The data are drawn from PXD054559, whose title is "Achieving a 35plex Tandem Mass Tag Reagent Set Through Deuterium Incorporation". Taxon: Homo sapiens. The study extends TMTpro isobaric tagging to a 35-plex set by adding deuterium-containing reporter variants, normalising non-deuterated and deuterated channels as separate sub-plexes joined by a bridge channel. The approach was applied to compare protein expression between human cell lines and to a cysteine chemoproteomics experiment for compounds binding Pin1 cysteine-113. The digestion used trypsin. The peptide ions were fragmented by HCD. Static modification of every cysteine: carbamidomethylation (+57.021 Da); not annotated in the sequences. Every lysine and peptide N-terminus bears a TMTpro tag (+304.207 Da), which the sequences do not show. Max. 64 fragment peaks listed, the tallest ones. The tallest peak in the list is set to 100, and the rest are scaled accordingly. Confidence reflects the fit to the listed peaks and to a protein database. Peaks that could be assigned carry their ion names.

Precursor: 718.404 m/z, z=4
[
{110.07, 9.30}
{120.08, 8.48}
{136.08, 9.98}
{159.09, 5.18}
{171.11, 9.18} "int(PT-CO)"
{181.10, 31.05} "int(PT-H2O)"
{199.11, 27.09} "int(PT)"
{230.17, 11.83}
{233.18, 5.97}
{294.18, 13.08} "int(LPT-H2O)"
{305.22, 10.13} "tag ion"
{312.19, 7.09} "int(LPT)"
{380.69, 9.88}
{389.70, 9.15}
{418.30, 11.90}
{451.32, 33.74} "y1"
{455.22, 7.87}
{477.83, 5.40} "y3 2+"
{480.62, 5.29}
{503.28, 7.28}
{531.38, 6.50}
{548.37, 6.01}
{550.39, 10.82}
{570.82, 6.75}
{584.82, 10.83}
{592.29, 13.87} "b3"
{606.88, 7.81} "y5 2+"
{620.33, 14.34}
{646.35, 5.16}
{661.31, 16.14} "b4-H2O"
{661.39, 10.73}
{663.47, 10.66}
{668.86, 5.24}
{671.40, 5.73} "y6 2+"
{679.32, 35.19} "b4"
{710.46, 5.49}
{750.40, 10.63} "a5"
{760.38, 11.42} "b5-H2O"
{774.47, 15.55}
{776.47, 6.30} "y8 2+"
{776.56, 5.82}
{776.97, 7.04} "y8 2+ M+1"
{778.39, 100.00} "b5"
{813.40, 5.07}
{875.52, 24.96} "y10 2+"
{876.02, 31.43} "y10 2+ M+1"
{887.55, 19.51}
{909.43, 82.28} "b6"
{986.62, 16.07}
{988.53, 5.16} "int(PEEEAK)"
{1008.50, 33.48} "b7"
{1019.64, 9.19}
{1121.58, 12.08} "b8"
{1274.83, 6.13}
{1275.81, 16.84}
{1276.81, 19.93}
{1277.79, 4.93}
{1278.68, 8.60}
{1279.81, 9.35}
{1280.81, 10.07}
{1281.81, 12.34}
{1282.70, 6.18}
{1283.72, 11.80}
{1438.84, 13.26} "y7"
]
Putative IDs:
1) DGDSVMVLPTIPEEEAKK, probability 0.99
Modified residues: only the fixed ones
Chemical formula: C108[13C]21H215N23[15N]6O40S
Cleavages seen: 12 of 17
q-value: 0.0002
Protein: Peroxiredoxin-6 (PRDX6, P30041)
Residues: 183-200
Species: Homo sapiens
Observed mass: 2869.587 Da